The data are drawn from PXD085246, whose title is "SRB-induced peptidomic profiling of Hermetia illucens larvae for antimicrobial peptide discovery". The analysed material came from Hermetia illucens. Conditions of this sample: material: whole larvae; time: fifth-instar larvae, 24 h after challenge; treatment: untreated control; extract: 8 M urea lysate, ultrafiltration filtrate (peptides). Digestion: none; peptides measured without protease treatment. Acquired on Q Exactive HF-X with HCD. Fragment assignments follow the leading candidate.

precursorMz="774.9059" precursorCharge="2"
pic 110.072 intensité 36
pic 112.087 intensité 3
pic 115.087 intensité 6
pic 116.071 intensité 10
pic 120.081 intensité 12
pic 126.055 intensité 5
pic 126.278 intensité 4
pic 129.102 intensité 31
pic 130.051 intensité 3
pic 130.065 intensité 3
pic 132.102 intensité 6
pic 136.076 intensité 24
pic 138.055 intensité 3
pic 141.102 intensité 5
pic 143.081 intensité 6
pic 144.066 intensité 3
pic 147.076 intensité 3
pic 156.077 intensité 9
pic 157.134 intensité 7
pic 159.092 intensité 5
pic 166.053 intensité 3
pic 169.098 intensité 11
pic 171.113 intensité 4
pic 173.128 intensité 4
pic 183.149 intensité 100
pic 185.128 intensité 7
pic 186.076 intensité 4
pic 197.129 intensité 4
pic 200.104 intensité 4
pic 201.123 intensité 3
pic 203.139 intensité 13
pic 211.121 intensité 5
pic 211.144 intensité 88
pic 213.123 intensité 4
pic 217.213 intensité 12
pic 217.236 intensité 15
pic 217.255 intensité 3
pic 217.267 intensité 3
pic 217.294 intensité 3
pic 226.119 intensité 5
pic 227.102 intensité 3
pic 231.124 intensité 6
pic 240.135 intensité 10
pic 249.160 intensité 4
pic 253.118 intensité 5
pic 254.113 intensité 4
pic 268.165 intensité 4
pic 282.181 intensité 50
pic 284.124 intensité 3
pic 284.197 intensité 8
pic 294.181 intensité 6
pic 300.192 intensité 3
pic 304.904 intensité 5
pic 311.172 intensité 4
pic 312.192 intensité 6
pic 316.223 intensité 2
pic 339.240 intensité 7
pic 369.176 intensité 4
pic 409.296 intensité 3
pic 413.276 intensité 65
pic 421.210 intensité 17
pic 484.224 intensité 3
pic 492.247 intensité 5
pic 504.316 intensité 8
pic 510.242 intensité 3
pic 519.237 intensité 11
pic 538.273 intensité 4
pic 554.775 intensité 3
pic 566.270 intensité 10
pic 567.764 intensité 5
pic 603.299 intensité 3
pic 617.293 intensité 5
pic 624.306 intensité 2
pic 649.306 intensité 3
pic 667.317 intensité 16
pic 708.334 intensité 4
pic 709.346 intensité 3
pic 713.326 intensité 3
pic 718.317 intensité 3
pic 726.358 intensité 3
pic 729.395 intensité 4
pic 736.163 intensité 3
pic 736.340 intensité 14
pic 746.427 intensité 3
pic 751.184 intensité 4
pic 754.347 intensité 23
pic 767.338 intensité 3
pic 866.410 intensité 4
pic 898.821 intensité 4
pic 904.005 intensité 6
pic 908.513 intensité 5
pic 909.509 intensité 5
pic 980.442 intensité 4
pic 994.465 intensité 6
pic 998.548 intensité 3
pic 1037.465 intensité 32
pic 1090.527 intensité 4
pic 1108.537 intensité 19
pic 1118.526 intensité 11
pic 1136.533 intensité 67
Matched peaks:
110.07 Imm-H
115.09 a2
132.10 y1
143.08 b2
185.13 y2-H2O
200.10 b3
203.14 y2
282.18 internal PIA
284.12 internal PEG
316.22 y3
413.28 y4
519.24 b12^2
538.27 a7
566.27 b7
617.29 b14^2
649.31 b8-H2O
667.32 b8
726.36 a9
736.34 b9-H2O
754.35 b9
980.44 b11
1037.47 b12
1108.54 a13
1118.53 b13-H2O
1136.53 b13
Proposed sequence: AAGAASHTSPEGVPIAL
Estimated probability: 99%
Elemental formula: C67H109N19O23
Monoisotopic mass: 1547.7944 Da
Intensity explained: 42%
Protein: Pupal cuticle protein Edg-78E (HERILL_LOCUS13156, A0A7R8V1D0)
Taxon: Hermetia illucens
Precursor neutral mass: 1547.797 Da
Residues the ladder does not order: A4-H7, P10-E11